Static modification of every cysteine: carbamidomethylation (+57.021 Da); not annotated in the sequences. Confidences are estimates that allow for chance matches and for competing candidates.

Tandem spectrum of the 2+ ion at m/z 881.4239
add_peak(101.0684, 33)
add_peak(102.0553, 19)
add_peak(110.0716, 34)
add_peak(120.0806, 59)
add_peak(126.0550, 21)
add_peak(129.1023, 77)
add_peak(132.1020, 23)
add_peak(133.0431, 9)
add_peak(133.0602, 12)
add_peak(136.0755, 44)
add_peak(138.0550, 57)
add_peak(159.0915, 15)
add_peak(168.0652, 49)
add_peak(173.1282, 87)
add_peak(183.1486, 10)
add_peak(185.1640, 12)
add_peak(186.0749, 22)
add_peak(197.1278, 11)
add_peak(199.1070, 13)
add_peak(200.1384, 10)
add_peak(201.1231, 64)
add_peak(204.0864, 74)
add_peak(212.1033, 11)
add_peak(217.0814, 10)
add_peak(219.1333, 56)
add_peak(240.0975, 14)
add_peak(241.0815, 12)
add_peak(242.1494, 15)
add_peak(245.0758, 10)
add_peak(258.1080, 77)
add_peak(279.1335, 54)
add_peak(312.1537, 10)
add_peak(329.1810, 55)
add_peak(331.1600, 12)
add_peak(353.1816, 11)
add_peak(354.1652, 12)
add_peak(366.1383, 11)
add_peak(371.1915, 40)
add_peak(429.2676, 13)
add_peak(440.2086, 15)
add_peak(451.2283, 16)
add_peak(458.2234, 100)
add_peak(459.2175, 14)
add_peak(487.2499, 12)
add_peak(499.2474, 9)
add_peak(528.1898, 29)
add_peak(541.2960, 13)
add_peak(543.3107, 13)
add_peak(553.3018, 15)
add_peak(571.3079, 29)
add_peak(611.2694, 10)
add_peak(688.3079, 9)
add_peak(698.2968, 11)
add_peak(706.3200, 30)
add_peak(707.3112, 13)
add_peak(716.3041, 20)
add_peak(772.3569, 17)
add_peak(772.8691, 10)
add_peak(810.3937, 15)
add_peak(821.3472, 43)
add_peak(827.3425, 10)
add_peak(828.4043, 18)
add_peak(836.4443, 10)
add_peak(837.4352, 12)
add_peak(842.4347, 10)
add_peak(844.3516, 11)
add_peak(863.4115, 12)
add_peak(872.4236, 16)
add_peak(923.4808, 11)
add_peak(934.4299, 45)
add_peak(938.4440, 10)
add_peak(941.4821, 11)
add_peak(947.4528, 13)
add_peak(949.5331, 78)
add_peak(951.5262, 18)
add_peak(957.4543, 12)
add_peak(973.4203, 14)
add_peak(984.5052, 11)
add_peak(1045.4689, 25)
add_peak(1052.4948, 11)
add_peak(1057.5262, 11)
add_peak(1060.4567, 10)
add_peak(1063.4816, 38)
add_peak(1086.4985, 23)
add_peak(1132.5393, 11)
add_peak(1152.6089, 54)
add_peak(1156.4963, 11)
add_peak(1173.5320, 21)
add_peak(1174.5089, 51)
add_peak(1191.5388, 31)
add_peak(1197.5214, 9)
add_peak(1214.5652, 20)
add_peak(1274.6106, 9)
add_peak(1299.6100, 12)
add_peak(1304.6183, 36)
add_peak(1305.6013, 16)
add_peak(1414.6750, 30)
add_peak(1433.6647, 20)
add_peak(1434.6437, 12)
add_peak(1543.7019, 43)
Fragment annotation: 102.0553 -> Imm-E, 132.1020 -> y1+, 173.1282 -> a2+, 201.1231 -> b2+, 219.1333 -> y2+, 312.1537 -> b3-NH3+, 329.1810 -> b3+, 353.1816 -> int IQE-H2O, 371.1915 -> int IQE, 440.2086 -> b4-H2O+, 458.2234 -> b4+, 459.2175 -> y8-NH3++, 499.2474 -> int QEIQ, 543.3107 -> a5+, 553.3018 -> b5-H2O+, 571.3079 -> b5+, 688.3079 -> y6-H2O+, 706.3200 -> y6+, 772.3569 -> b13++, 810.3937 -> b7-H2O+, 821.3472 -> y7+, 828.4043 -> b7+, 872.4236 -> prec-H2O++, 923.4808 -> b8-H2O+, 934.4299 -> y8+, 941.4821 -> b8+, 1045.4689 -> y9-H2O+, 1063.4816 -> y9+, 1173.5320 -> y10-H2O+, 1174.5089 -> y10-NH3+, 1191.5388 -> y10+, 1304.6183 -> y11+, 1414.6750 -> b12+, 1433.6647 -> y12+, 1543.7019 -> b13+
Likeliest peptide: SIQEIQELDKDDESL, confident, 99%
PTMs: none | Chemical formula: C73H120N18O32 | Monoisotopic mass: 1760.8316 Da | Precursor mass error: +0.9 ppm | Matched intensity: 44% | Cleavages seen: 11 of 14 | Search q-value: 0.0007 | Protein match: Rho GDP-dissociation inhibitor 1 (Arhgdia, Q99PT1) | Species: Mus musculus | Observed mass: 1760.833 Da | Residues whose order the peaks leave open: S1-I2, K10-D12

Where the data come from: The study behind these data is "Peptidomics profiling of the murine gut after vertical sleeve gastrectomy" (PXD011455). Source organism: Mus musculus. Recorded for this sample: extract: 80% acetonitrile supernatant, HLB solid phase extraction, reduced and alkylated peptides. Undigested sample; no protease applied. MS/MS acquired on Q Exactive.